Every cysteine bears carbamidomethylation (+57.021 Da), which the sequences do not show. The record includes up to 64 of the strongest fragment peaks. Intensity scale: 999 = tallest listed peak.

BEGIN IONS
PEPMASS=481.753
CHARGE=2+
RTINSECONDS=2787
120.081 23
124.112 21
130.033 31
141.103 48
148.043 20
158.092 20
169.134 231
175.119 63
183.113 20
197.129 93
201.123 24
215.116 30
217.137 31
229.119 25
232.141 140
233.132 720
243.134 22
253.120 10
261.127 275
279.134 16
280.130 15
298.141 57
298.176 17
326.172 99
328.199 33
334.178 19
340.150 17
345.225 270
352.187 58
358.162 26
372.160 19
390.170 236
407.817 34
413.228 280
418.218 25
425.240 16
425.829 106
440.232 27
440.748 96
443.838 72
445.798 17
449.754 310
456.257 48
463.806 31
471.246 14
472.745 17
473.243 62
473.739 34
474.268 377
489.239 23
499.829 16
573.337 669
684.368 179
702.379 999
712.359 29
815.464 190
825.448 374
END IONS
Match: M(+15.99)LEVEIGR (prob. 0.99)
Modified residues: oxidation on M1
Molecular formula: C40H71N11O14S
Monoisotopic mass: 961.4903 Da
Matched intensity: 74%
Bonds covered: 7 of 7
From protein: Cystatin-F (CST7, O76096)
Protein positions: 89-96
Species: Homo sapiens
Precursor neutral mass: 961.491 Da
Order taken from the database: none
Annotation: y1 at 175.12, y2 at 232.14, y3 at 345.23, y4 at 474.27, y5 at 573.34, y6 at 702.38, y7 at 815.46, b2 at 261.13, b3 at 390.17, b4 at 489.24, y1-17 at 158.09, y2-17 at 215.12, y3-17 at 328.20, y4-18 at 456.26, y6-18 at 684.37, b2-64 at 197.13, b3-64 at 326.17, b3-18 at 372.16, b4-64 at 425.24, a2 at 233.13, prec-64^2 at 449.75, prec-18^2 at 472.75, prec-17^2 at 473.24, internal EV-28 at 201.12, internal EV at 229.12, internal LE at 243.13, internal EVE-18 at 340.15, internal EVE at 358.16, internal LEVE at 471.25

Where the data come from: Species: Homo sapiens. Method used for fragmentation: HCD.